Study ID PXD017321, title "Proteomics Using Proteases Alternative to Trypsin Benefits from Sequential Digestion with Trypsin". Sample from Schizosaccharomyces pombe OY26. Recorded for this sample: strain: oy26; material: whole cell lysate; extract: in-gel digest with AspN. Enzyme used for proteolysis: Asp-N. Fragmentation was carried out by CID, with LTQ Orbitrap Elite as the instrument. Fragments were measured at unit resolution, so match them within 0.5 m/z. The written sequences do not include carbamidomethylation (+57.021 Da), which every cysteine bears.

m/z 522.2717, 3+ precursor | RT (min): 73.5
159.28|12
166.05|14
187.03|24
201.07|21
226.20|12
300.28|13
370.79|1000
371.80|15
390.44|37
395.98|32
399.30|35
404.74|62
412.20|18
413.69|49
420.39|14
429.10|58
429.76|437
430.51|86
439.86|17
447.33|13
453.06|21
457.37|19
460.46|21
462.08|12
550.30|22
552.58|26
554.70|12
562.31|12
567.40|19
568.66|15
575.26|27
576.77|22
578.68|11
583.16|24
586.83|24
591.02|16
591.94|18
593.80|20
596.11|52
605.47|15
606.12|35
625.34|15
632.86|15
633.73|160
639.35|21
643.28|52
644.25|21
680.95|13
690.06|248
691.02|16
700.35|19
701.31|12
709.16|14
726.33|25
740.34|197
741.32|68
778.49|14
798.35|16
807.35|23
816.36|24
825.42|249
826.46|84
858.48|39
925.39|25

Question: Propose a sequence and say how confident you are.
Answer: DALNKPSVPGEYKF
Posterior probability: 0.99
Competing matches: none

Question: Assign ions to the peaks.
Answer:
mz,ion
187.03,b2
370.79,y6(2+)
633.73,y11(2+)
639.35,b6
643.28,y5
644.25,y5+i
690.06,y12(2+)
726.33,b7
740.34,y6
741.32,y6+i
825.42,b8
826.46,b8+i

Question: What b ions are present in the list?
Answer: b2, b6, b7 and b8.

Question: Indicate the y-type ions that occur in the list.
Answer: y5, y6, y11 and y12.